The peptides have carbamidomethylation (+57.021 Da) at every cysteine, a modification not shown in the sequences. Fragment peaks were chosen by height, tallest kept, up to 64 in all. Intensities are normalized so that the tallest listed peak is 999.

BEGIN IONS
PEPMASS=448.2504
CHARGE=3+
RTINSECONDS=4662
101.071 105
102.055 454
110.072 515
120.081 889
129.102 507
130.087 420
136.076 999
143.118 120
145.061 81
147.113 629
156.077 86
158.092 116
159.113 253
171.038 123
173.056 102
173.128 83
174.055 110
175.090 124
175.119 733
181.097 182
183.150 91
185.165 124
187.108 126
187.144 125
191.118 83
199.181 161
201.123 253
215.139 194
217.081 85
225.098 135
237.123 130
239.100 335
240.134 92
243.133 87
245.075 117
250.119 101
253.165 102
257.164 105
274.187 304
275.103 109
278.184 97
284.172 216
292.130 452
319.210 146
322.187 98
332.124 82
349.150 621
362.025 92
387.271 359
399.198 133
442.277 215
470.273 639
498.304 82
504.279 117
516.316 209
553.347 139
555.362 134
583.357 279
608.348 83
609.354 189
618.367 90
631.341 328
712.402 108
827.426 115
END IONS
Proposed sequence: LRAELEDEIVR (prob. 99%)
Mods: none
Formula: C57H99N17O20
Theoretical neutral mass: 1341.7252 Da
Mass error: +3.1 ppm
Explained intensity: 29%
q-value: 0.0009
Protein: Serine/threonine-protein kinase SULU (kin-18, P46549)
Location: 680-690
Species: Caenorhabditis elegans
Precursor neutral mass: 1341.729 Da
Stretches of unproven order: L1-E4
Fragment annotation:
mz,ion
102.055,imm E
158.092,y1-NH3
175.119,y1
253.165,b2-NH3
257.164,y2-NH3
274.187,y2
387.271,y3
442.277,a4
470.273,b4
498.304,y4-H2O
516.316,y4
555.362,a5
583.357,b5
631.341,y5
712.402,b6
827.426,b7

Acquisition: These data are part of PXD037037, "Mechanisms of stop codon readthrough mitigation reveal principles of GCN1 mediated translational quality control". The study covers Caenorhabditis elegans and Homo sapiens. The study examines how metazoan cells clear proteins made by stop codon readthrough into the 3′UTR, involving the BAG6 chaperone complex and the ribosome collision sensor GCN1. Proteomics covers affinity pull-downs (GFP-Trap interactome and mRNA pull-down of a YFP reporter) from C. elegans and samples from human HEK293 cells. Proteolysis: trypsin. How were the spectra acquired? On Q Exactive HF, using HCD.